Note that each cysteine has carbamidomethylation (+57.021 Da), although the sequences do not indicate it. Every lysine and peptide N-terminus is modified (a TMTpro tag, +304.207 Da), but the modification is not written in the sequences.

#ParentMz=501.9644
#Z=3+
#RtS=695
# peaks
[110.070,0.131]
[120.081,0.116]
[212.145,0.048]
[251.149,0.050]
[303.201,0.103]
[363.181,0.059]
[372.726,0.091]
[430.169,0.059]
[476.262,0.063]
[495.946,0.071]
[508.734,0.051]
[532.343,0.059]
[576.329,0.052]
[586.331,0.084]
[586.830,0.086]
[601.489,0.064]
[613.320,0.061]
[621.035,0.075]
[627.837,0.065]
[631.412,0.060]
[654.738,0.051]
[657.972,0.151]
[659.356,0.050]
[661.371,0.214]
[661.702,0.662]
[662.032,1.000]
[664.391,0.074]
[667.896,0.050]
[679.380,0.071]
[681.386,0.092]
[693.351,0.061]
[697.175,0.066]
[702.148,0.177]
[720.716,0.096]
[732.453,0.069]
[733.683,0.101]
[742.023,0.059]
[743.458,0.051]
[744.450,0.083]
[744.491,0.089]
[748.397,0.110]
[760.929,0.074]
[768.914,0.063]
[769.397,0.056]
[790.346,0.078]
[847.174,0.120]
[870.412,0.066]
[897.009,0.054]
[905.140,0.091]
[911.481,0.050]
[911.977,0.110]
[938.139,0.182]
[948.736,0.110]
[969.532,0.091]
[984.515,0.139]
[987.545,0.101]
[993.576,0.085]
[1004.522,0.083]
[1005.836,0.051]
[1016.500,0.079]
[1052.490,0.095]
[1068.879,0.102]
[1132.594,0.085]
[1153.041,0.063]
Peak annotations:
m/z 363.181: y3
m/z 476.262: y4
m/z 613.320: y5
m/z 532.343: b2
m/z 631.412: b3
m/z 744.491: b4
m/z 110.070: H immonium
m/z 120.081: F immonium
Putative peptide: VQVLFHIMGR
Probability correct: 0.90
Elemental formula: C63[13C]7H115N17[15N]2O15S | Calculated monoisotopic mass: 1502.8716 Da | Precursor mass error: -0.2 ppm | Bond coverage: 6 of 9 | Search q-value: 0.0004 | Neutral mass: 1502.871 Da

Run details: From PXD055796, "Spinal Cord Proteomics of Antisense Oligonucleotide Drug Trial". The sample originates from Homo sapiens. Conditions of this sample: run type: fraction series; material: spinal cord tissue; extract: high-pH reversed-phase peptide fraction; fraction: 55. Proteolytic enzyme: trypsin. Peptides were fragmented with HCD and the spectra were recorded on Orbitrap Astral.